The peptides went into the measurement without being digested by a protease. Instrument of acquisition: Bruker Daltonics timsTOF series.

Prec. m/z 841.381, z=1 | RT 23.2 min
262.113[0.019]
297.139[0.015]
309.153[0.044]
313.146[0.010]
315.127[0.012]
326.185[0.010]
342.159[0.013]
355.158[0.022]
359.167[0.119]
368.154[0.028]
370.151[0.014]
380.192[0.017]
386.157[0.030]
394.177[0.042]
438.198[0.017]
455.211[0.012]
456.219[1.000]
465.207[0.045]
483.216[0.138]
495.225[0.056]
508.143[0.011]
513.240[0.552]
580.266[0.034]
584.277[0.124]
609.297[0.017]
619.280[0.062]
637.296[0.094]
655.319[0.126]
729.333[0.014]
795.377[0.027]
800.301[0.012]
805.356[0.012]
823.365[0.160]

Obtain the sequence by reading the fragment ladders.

Neutral precursor mass: 840.374 Da, from m/z 841.381 at charge 1+.

y series, read from the C-terminus, beginning at water plus a proton (19.018):
y2 262.113: +243.095 = possibly D + Q, or E + N, or G + W
y3 359.167: +97.054 = P
y4 456.219: +97.052 = P
y5 513.240: +57.021 = G
y6 584.277: +71.037 = A
y7 655.319: +71.042 = A
Remaining mass between the last y ion and MH+: 186.06 = possibly W, or A + D, or E + G

b series | from N-terminus | start H+ (1.007):
b(n) 386.157: +385.150 = a gap of unknown composition
b(n) 483.216: +97.059 = P
b(n) 580.266: +97.050 = P
b(n) 637.296: +57.030 = G
From the final b ion to the full peptide (MH+, water subtracted): 186.07 = W

Partial sequence: [gap 186.06]AAGPPGW.

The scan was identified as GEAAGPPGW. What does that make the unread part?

The gap of 186.06 is GE, calculated 186.064.
Whole peptide: calculated 840.377 Da, measured 840.374.

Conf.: 0.99
Fragment annotation: 456.219: y4 | 513.240: y5 | 823.365: prec-H2O | 483.216: b6 | 655.319: y7 | 584.277: y6 | 359.167: y3 | 637.296: b8 | 619.280: b8-H2O | 465.207: b6-H2O | 309.153: int GPPG | 580.266: b7 | 386.157: b5 | 368.154: b5-H2O | 262.113: y2 | 609.297: a8